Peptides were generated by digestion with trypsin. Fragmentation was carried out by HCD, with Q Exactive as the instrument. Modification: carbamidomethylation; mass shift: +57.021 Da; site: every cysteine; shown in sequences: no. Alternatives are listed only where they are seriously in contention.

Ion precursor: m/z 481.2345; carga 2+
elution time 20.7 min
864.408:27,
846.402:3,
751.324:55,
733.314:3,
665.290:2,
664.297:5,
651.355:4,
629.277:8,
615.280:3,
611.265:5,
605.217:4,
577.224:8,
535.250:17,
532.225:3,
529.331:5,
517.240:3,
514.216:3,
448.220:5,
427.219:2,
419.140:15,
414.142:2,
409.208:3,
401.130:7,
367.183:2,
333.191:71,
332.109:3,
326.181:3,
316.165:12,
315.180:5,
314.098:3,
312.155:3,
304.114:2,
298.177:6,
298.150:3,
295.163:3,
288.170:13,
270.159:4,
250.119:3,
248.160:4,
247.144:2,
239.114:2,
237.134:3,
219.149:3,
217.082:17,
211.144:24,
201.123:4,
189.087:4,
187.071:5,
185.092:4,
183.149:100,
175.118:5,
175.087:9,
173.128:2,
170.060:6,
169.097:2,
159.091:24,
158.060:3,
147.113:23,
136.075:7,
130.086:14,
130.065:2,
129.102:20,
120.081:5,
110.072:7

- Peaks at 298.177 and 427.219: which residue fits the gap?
  The gap is 129.042, which matches glutamate (E), residue mass 129.043.

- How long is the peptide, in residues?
  Residue count: 8.

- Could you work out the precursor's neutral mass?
  Take the m/z, subtract 1.00728, multiply what remains by 2, and you get 960.454 Da.

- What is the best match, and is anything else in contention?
  PLSESDWK, 0.99

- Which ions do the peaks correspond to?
  y1-H2O 129.102, y1-NH3 130.086, y1 147.113, immonium W 159.091, LS-CO internal 173.128, a2 183.149, SE-CO internal 189.087, LS internal 201.123, b2 211.144, SE internal 217.082, b3 298.177, SES internal 304.114, ESD-H2O internal 314.098, y2-H2O 315.180, y2-NH3 316.165, ESD internal 332.109, y2 333.191, b4-H2O 409.208, SESD internal 419.140, b4 427.219, y3 448.220, y4-H2O 517.240, y4 535.250, b6-H2O 611.265, b6 629.277, y5 664.297, y6-H2O 733.314, y6 751.324, y7-H2O 846.402, y7 864.408

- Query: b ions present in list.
  b2, b3, b4 and b6.

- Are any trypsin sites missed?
  No.

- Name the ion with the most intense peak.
  m/z 183.149 is identified as a2, representing the first 2 residues (PL), charge 1+, minus CO.